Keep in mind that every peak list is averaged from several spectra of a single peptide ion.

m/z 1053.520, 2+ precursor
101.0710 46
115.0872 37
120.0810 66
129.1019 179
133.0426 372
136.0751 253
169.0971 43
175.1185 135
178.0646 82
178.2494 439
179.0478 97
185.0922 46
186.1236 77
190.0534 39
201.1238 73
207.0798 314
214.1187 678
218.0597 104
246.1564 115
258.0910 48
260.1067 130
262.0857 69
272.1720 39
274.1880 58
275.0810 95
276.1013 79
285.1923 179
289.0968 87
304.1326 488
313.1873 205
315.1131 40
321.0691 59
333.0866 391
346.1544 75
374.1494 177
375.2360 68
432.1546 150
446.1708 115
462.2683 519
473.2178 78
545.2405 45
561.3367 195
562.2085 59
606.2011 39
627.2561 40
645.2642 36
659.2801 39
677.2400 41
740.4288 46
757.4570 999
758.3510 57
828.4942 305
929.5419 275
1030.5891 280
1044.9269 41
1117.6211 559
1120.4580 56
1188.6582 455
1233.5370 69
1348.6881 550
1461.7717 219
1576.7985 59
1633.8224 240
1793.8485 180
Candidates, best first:
1. GGVVC[+57.0215]GDLC[+57.0215]ASTTAPVVSTRV, probability 99%
Calculated monoisotopic mass: 2105.0245 Da; Matched intensity: 68%; Cleavages seen: 16 of 20; Stretches of unproven order: G1-V3, P15-V16, R20-V21
Peaks accounted for:
274.1880 → y2
375.2360 → y3
462.2683 → y4
561.3367 → y5
757.4570 → y7
828.4942 → y8
929.5419 → y9
1030.5891 → y10
1117.6211 → y11
1188.6582 → y12
1348.6881 → y13
1461.7717 → y14
1576.7985 → y15
1633.8224 → y16
1793.8485 → y17
214.1187 → b3
313.1873 → b4
473.2178 → b5
645.2642 → b7
758.3510 → b8
740.4288 → y7-NH3
627.2561 → b7-H2O
186.1236 → a3
285.1923 → a4
169.0971 → int. AP
218.0597 → int. C[+57.0215]G
260.1067 → int. VC[+57.0215]
333.0866 → int. C[+57.0215]GD
432.1546 → int. VC[+57.0215]GD
446.1708 → int. C[+57.0215]GDL
133.0426 → C(cam) immonium

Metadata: Sample source (organism): Homo sapiens. Fragmentation used: HCD.